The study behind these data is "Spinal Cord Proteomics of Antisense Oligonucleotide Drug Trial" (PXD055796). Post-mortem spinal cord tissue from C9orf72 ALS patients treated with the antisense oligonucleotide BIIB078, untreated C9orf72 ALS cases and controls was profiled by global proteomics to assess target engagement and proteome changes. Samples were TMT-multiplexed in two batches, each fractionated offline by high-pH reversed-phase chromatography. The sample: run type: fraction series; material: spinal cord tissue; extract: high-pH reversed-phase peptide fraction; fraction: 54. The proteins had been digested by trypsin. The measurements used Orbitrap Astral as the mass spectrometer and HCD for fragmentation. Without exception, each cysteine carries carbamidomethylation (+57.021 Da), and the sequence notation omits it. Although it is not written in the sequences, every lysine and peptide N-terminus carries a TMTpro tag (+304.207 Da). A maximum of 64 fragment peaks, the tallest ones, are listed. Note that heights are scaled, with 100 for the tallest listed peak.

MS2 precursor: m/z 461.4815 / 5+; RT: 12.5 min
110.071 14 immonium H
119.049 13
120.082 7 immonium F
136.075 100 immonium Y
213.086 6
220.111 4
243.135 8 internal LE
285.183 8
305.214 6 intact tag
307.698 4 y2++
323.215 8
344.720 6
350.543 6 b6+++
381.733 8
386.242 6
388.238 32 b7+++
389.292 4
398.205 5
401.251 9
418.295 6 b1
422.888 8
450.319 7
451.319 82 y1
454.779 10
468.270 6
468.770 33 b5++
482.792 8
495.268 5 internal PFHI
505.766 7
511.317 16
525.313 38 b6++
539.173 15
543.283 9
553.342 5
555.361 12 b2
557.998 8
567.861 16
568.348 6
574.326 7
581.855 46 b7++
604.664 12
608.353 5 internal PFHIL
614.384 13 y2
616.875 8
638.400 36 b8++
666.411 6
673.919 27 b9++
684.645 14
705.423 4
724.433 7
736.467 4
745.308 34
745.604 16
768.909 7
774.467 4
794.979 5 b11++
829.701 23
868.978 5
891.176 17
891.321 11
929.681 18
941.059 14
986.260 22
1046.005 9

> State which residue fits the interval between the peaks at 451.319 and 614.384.
The observed gap, 163.065, agrees with the residue mass of tyrosine (Y), 163.063.

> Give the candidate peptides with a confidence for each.
IHPFHILIALETYK - confident

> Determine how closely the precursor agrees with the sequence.
Compared with the calculated m/z (461.4812), the error amounts to +0.5 ppm.

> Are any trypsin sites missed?
Zero.

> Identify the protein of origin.
RNA-binding protein RO60 (RO60, P10155), residues 319 to 332.

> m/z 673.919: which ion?
m/z 673.919 represents b9++, namely the first 9 residues (IHPFHILIA), charge 2+.